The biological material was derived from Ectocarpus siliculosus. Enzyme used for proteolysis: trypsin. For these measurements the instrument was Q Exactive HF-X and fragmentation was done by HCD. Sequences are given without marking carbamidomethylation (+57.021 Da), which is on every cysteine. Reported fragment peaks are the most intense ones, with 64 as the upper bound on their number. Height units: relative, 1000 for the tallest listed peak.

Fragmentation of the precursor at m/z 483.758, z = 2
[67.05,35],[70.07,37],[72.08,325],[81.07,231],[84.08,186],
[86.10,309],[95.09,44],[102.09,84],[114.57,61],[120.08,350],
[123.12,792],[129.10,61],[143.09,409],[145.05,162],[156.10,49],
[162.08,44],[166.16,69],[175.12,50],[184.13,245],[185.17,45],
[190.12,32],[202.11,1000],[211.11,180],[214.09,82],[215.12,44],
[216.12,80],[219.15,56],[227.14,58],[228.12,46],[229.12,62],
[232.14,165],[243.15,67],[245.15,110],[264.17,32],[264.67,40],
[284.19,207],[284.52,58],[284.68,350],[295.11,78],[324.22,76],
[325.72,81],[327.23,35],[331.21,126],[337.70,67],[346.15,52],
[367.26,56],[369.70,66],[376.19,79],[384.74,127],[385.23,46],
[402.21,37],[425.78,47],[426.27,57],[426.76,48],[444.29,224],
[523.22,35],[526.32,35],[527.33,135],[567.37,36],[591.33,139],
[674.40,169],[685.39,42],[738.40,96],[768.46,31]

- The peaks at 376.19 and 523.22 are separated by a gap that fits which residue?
  Measured gap 147.03 versus residue mass 147.04: a match to methionine (M) with oxidation.

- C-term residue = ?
  Arginine (R).

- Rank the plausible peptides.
  [Acetyl]-SVFM[Oxidation]IVGR (confidence 99%)

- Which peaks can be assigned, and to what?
  immonium F (120.08), immonium V (72.08), immonium L/I (86.10), y4 (444.29), b2-H2O (211.11), y6-CH4SO (674.40), y2 (232.14), y5 (591.33), y5-CH4SO (527.33), y3 (331.21), y6 (738.40), b3 (376.19), y6-CH4SO 2+ (337.70), y6 2+ (369.70), b2 (229.12), y1 (175.12), y2-NH3 (215.12), b4 (523.22)

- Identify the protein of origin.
  Trafficking protein particle complex subunit 2, putative (Esi_0054_0020, D7G3Y4), residues 2 to 9.

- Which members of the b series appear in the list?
  b2, b3 and b4.

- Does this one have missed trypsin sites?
  None were missed.

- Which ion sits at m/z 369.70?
  What appears at m/z 369.70 is y6 2+, namely the last 6 residues (FMIVGR), charge 2+.